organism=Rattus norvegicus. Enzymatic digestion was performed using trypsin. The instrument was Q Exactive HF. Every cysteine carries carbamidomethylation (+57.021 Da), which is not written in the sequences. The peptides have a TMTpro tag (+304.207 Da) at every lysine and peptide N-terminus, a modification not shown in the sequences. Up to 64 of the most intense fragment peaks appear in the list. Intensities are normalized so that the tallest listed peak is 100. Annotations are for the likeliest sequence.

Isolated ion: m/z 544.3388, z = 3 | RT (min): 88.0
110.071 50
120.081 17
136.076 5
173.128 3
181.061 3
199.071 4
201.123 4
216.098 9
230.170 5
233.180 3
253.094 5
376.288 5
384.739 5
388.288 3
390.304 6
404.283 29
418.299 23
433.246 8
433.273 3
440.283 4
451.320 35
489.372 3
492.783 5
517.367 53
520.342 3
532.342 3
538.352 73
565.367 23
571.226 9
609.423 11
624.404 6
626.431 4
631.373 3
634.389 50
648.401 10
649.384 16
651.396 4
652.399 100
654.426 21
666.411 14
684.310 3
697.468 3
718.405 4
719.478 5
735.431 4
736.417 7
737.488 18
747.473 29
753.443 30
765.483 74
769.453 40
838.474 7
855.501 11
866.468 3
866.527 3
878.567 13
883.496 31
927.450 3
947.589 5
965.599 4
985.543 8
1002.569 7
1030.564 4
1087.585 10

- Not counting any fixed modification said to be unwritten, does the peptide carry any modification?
  None to report.

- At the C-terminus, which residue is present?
  Lysine, written K.

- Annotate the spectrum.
  652.40 is b3+, 765.48 is b4+, 538.35 is y2+, 634.39 is b3-H2O+, 451.32 is y1+, 753.44 is y4+, 747.47 is b4-H2O+, 565.37 is b2+, 418.30 is b1+, 737.49 is a4+, 120.08 is Imm-F, 649.38 is y3-NH3+, 666.41 is y3+, 878.57 is b5+, 648.40 is y3-H2O+, 216.10 is internal SQ, 736.42 is y4-NH3+, 390.30 is a1+, 624.40 is a3+, 947.59 is b6-H2O+, 735.43 is y4-H2O+, 201.12 is internal SI, 965.60 is b6+, 520.34 is y2-H2O+, 173.13 is internal SI-CO, 866.53 is y5+

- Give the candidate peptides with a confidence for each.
  IFSILSQSK, probability 0.99

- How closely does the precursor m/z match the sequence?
  The deviation from the calculated m/z of 544.3390 is -0.3 ppm.

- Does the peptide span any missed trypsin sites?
  Missed cleavages: none.

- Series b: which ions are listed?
  b1, b2, b3, b4, b5 and b6.

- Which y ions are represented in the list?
  y1, y2, y3, y4 and y5.